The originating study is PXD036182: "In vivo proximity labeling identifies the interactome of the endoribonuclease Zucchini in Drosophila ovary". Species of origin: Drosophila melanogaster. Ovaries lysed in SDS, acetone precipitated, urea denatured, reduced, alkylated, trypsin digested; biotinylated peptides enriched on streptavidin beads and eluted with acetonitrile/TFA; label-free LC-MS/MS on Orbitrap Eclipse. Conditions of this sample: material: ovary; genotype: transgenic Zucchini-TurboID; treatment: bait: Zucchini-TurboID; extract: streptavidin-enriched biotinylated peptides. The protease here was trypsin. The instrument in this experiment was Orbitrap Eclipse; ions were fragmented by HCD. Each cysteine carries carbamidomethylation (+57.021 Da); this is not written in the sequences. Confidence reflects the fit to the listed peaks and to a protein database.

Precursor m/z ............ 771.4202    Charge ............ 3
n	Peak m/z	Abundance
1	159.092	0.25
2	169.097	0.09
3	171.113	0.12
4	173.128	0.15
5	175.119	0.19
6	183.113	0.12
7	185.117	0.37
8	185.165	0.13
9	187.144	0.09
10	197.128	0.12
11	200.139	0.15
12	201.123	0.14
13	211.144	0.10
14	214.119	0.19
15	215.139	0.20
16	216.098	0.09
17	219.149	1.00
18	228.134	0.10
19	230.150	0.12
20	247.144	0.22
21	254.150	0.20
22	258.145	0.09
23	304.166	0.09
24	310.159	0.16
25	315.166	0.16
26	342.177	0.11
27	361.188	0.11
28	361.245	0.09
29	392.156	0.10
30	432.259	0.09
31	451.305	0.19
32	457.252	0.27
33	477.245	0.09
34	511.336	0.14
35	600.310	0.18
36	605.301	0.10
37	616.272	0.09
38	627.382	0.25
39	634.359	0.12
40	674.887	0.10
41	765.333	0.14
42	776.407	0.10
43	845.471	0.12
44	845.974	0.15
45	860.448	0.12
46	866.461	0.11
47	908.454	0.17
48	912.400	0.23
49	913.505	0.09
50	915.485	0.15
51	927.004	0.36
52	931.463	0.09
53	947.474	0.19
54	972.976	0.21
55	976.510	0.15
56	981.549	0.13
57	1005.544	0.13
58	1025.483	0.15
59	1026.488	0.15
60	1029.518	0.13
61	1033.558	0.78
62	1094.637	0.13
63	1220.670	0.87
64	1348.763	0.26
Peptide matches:
1. FVGGVYGGNIKPTQFLCLTLK (0.90)
Chemical formula: C108H170N26O28S
Theoretical neutral mass: 2311.2399 Da
Error: -0.5 ppm
Bonds covered: 9 of 20
Source protein: Pre-mRNA-splicing factor 38 (Prp38, Q7JVL3)
Neutral mass: 2311.239 Da
Residues the ladder does not order: F1-V2, G7-I10, P12-L16, C17-L18, T19-K21
Labelled peaks:
y3: 361.245
y5: 634.359
y10: 1220.670
y11: 1348.763
y11(2+): 674.887
y15(2+): 845.471
y16(2+): 927.004
y19(2+): 1033.558
b2: 247.144
b3: 304.166
b4: 361.188
b18(2+): 976.510
y8-17: 1005.544
a2: 219.149
internal VGG: 214.119
internal GGNI: 342.177
internal YGGN: 392.156
y15(2+) 13C: 845.974